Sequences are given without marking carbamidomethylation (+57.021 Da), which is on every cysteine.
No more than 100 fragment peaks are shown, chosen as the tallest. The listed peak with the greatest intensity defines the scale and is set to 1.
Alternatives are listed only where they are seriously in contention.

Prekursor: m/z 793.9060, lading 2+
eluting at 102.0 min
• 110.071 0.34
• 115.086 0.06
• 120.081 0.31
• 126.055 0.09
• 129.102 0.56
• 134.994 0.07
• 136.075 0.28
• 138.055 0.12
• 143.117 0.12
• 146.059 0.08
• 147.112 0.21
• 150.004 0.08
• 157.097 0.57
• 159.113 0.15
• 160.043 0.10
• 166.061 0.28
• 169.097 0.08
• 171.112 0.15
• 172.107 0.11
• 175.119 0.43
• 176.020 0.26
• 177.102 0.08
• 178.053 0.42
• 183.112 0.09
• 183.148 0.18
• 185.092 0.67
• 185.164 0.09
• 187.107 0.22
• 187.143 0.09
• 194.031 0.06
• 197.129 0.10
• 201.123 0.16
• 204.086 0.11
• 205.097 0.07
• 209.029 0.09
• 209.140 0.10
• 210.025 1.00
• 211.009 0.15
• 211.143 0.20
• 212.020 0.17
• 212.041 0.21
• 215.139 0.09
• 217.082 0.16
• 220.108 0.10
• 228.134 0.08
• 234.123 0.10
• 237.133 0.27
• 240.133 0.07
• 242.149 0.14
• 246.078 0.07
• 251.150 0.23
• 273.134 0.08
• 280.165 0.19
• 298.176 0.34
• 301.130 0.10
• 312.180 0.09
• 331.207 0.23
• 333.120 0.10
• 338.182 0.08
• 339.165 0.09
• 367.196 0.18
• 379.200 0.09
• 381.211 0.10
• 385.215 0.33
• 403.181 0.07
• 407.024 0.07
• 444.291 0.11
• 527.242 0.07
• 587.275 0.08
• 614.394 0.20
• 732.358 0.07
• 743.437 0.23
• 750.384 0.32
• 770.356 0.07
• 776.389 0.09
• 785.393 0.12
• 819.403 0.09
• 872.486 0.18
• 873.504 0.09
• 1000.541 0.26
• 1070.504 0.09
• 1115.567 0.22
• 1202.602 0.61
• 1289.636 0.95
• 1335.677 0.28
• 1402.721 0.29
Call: SPLSSDQEEGLLGVR (high, 99%)
Molecular formula: C66H111N19O26
Monoisotopic mass: 1585.7948 Da
Explained intensity: 40%
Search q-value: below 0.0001
Precursor neutral mass: 1585.797 Da
Order not shown by the fragments: G10-L11, G13-V14
What each peak is: a2+ 157.097 | y1+ 175.119 | b2+ 185.092 | b3-H2O+ 280.165 | b3+ 298.176 | y3+ 331.207 | b4-H2O+ 367.196 | b4+ 385.215 | LSSD internal 403.181 | y4+ 444.291 | b6+ 587.275 | y6+ 614.394 | y7+ 743.437 | y14++ 750.384 | precursor-NH3++ 785.393 | y8+ 872.486 | y9+ 1000.541 | y10+ 1115.567 | y11+ 1202.602 | y12+ 1289.636 | y13+ 1402.721

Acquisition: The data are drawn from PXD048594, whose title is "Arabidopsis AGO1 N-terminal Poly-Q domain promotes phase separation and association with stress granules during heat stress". Sample organism: Arabidopsis thaliana. Sample conditions: material: seedlings, GFP immunoprecipitate. Proteins were subjected to digestion with trypsin. For these measurements the instrument was Q Exactive Plus.